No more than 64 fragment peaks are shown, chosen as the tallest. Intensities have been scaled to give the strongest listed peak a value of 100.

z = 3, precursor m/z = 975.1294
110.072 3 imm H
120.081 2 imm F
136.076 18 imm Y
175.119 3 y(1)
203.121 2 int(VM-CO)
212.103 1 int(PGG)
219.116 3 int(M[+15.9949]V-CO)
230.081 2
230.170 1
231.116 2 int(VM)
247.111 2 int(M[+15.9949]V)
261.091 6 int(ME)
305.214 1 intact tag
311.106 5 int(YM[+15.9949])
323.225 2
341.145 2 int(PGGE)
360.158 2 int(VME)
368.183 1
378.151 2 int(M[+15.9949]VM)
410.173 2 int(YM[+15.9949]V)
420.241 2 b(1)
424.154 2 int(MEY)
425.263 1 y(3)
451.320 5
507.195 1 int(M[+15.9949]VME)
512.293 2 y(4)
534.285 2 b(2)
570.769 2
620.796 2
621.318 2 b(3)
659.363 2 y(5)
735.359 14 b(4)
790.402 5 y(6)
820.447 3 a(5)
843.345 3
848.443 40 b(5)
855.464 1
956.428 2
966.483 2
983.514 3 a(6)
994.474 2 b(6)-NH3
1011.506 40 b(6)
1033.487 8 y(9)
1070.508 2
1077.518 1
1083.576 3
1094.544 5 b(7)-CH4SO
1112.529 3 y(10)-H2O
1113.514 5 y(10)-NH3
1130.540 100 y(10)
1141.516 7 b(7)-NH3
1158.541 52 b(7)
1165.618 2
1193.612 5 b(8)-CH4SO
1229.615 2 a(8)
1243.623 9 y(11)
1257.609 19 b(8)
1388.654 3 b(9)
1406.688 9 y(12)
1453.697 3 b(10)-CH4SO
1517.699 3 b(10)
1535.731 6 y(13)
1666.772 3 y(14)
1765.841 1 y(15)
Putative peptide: [+304.2071]-DNSNLYM[+15.9949]VMEYIPGGEMFSHLR
Certainty: secure, 99%
Other candidates: none
Modifications: a TMTpro tag on the N-terminus and oxidation on M7; Mass error: -0.4 ppm; Bonds covered: 18 of 21; Species: Python bivittatus

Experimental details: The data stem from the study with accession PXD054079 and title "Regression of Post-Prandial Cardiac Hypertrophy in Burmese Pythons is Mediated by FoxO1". Taxonomy: Python bivittatus. Sample details: material: heart ventricle tissue; mixed: pooled feeding timepoints (TMT multiplex). Cleavage enzyme: trypsin. MS used: Q Exactive HF-X. The peak lists were processed by MaxQuant, which moves fragments of known charge to their 1+ m/z.